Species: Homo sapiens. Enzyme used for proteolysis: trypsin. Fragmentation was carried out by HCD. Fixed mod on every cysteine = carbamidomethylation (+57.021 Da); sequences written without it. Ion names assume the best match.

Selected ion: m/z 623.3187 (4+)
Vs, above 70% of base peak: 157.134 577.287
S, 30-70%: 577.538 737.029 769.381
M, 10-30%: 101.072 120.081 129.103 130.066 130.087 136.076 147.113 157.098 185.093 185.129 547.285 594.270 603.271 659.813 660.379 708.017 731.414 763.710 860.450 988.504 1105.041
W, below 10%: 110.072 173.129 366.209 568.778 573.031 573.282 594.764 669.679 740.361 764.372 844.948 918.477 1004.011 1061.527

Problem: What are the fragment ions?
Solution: 147.113 (y1); 547.285 (y4); 660.379 (y5); 731.414 (y6); 366.209 (y6^2); 860.450 (y7); 988.504 (y8); 844.948 (y15^2); 918.477 (y16^2); 1004.011 (y18^2); 669.679 (y18^3); 1061.527 (y19^2); 708.017 (y19^3); 1105.041 (y20^2); 737.029 (y20^3); 769.381 (y21^3); 577.287 (y21^4); 185.129 (b2); 659.813 (b13^2); 129.103 (y1-18); 130.087 (y1-17); 157.134 (a2); 157.098 (internal PS-28); 185.093 (internal PS); 101.072 (Imm-Q); 120.081 (Imm-F); 577.538 (y21^4 13C)

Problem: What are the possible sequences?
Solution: AIPSDGNFAMRASALQEALERDK
ID confidence: high, 99%